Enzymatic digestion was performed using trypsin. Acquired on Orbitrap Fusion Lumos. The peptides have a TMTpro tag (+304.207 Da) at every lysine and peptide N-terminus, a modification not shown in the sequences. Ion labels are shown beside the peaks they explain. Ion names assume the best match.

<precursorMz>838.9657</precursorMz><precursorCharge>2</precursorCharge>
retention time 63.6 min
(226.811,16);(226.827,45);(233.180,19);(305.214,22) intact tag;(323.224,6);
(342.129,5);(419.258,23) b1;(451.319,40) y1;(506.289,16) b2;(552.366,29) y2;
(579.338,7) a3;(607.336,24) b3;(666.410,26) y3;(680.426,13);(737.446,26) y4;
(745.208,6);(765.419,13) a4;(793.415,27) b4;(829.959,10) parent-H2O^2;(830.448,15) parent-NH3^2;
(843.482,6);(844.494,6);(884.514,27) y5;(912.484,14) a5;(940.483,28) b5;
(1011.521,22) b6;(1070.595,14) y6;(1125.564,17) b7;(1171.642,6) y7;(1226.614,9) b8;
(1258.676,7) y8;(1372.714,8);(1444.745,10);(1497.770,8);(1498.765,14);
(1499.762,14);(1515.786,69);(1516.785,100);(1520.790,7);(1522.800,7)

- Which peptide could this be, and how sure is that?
  NSTWFANTK (99%)

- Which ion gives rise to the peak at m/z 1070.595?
  Ion y6 is the peak at m/z 1070.595: the last 6 residues (WFANTK), charge 1+.

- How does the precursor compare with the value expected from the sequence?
  Theoretical m/z = 838.9662, thus error = -0.6 ppm.

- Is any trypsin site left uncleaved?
  None present.

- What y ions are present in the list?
  y1, y2, y3, y4, y5, y6, y7 and y8.